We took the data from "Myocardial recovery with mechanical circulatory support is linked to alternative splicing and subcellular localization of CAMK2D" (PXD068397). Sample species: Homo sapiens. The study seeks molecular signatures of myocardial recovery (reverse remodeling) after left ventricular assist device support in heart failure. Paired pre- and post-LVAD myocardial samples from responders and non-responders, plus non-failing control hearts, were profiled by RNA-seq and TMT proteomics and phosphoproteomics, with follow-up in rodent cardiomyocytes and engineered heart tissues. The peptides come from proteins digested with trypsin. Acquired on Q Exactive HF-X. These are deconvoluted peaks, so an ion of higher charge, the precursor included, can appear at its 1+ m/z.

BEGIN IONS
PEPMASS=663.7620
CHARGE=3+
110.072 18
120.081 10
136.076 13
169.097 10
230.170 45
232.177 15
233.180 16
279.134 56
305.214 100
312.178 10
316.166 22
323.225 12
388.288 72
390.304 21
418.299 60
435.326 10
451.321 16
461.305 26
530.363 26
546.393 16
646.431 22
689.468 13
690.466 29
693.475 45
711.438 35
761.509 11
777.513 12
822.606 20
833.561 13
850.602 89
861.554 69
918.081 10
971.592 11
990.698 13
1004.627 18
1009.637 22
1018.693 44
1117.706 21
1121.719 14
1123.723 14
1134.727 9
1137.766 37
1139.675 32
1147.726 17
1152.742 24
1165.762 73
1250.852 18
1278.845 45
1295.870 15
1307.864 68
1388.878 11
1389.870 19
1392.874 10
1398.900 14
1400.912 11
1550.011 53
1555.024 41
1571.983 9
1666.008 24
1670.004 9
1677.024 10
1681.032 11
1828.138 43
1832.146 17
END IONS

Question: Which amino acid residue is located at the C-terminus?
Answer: It is tyrosine (Y).

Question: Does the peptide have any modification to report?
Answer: Yes. Reportable: a TMTpro tag on the N-terminus, a TMTpro tag on K2 and a TMTpro tag on K7.

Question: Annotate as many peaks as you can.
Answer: immonium F (120.081) | immonium Y (136.076) | y2 (279.134) | intact tag (305.214) | internal-PAF (316.166) | a1 (390.304) | b1 (418.299) | y3 (711.438) | a2 (822.606) | b2 (850.602) | internal-PAFIK[TMTpro] (861.554) | y5 (971.592) | a4 (990.698) | b4 (1018.693) | a5 (1137.766) | y7 (1139.675) | b5 (1165.762) | a6 (1250.852) | b6 (1278.845) | y8 (1571.983)

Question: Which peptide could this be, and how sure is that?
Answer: {"[TMTpro]-LK[TMTpro]PAFIK[TMTpro]PY": "98%"}

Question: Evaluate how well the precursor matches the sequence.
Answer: The computed m/z is 663.7621; the error is therefore -0.1 ppm.